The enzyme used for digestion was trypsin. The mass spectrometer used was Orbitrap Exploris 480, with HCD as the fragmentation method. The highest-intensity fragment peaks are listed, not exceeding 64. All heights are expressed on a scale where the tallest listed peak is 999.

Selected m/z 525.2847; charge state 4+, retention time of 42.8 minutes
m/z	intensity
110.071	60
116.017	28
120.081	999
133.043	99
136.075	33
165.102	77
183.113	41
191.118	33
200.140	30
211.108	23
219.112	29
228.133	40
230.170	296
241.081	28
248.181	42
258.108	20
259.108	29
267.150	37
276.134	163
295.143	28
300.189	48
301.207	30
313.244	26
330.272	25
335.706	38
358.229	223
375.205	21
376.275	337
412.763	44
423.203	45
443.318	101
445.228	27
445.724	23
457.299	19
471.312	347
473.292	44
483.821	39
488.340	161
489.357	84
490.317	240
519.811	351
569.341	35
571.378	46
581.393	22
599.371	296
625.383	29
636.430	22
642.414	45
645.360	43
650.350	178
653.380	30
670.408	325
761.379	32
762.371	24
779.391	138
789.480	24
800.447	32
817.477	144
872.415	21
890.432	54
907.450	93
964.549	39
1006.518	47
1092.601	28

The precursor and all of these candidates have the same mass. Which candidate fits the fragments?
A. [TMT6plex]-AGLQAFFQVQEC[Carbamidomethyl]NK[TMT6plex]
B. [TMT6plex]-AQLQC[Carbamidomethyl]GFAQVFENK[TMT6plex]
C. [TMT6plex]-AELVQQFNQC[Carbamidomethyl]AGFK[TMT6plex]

[TMT6plex]-AGLQAFFQVQEC[Carbamidomethyl]NK[TMT6plex], listed as A. Matched b and y ions by option: 14 for A, 4 for B and 3 for C.

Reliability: secure
Explained peaks: {"120.081": "immonium F", "471.312": "b3", "376.275": "y1", "670.408": "b5", "599.371": "b4", "230.170": "whole tag", "490.317": "y2", "358.229": "b2", "650.350": "y3", "276.134": "int. FQ", "817.477": "b6", "779.391": "y4", "443.318": "a3", "133.043": "immonium C(cam)", "907.450": "y5", "890.432": "y5-NH3", "1006.518": "y6", "571.378": "a4", "642.414": "a5", "423.203": "int. FFQ", "473.292": "y2-NH3", "228.133": "int. QV", "964.549": "b7", "267.150": "int. FF-CO", "191.118": "int. AF-CO", "800.447": "b6-NH3", "761.379": "y4-H2O", "200.140": "int. QV-CO", "653.380": "b5-NH3", "301.207": "b1", "219.112": "int. AF", "295.143": "int. FF", "1092.601": "b8", "762.371": "y4-NH3", "789.480": "a6", "375.205": "int. FQV", "258.108": "int. QE"}